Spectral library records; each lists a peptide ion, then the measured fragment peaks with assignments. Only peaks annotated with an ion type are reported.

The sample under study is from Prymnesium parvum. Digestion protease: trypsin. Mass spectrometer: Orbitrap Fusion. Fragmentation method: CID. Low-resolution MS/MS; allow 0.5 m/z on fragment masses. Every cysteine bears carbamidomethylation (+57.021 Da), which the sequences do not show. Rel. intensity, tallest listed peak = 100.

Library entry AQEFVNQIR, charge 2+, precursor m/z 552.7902
175.1	19 y1
183.1	17 b2-NH3
200.2	49 b2
288.2	30 y2
312.2	4 b3-NH3
329.1	36 b3
416.2	8 y3
476.2	20 b4
477.3	4 b4 13C
530.3	54 y4
544.2	84 parent-H2O(2+)
558.3	3 b5-NH3
575.3	21 b5
576.3	7 b5 13C
629.3	35 y5
630.3	8 y5 13C
661.4	14 a6
776.5	55 y6
777.5	24 y6 13C
817.5	16 b7
818.4	7 b7 13C
905.6	100 y7
906.6	60 y7 13C
930.5	27 b8
931.5	8 b8 13C
Confidence in the match: high, 99%

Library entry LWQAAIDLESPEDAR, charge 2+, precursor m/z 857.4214
428.2	13 b3
490.2	17 y4
499.2	15 b4
570.3	25 b5
571.3	10 b5 13C
587.2	48 y5
674.3	100 y6
683.4	39 b6
707.9	15 y13(2+)
798.4	16 b7
803.4	31 y7
848.8	36 parent-H2O(2+)
916.5	21 y8
1031.5	40 y9
1110.5	54 b10-NH3
1111.6	14 b10-NH3 13C
1127.6	9 b10
1144.6	34 y10
1145.5	28 y10 13C
1286.7	8 y12
Confidence in the match: high, 99%

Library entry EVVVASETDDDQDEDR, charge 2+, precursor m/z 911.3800
290.1	9 y2
409.4	14 b4-H2O
427.4	9 b4
470.4	12 a5
534.1	58 y4
662.5	11 y5
698.5	12 y12(2+)
714.3	11 b7
777.4	19 y6
797.5	23 b8-H2O or y14(2+)
815.5	10 b8
892.5	19 y7
930.5	11 b9
1007.3	42 y8
1045.5	19 b10
1108.5	36 y9
1237.5	9 y10
1324.7	100 y11
1395.6	50 y12
1494.7	26 y13
Confidence in the match: high, 99%

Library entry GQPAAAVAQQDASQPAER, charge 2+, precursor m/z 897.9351
283.2	6 b3
472.3	100 y4
567.5	11 a7
578.2	7 b7-NH3
595.3	15 b7
600.3	34 y5
666.5	9 b8
669.4	5 y6-H2O
687.5	19 y6
758.6	8 y7
805.4	34 y16(2+)
873.2	13 y8
1001.5	17 y9
1002.4	5 y9 13C
1037.6	5 b11
1091.6	9 b12-NH3
1129.3	10 y10
1195.7	12 b13
1200.4	23 y11
1201.5	21 y11 13C
1299.7	6 y12
1305.6	23 b14-H2O
1306.4	7 b14-H2O 13C
1323.7	70 b14
1324.5	18 b14 13C
1491.8	12 b16
Confidence in the match: high, 99%

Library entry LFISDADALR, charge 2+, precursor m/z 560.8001
175.1	4 y1
233.2	42 a2
261.1	69 b2
270.2	9 y2-H2O
288.1	3 y2
359.3	5 y3
360.1	1 y3 13C
374.3	19 b3 or y7(2+)
430.7	11 y8(2+)
443.3	4 b4-H2O
461.2	11 b4
474.3	10 y4
475.2	4 y4 13C
545.3	14 y5
546.4	4 y5 13C
551.8	25 parent-H2O(2+)
576.3	7 b5
577.2	2 b5 13C
642.3	3 y6-H2O
647.3	3 b6
660.3	16 y6
661.3	4 y6 13C
747.4	67 y7
748.3	17 y7 13C
762.4	3 b7
833.5	4 b8
860.5	100 y8
861.5	38 y8 13C
946.5	4 b9
947.5	3 b9 13C
Confidence in the match: high, 99%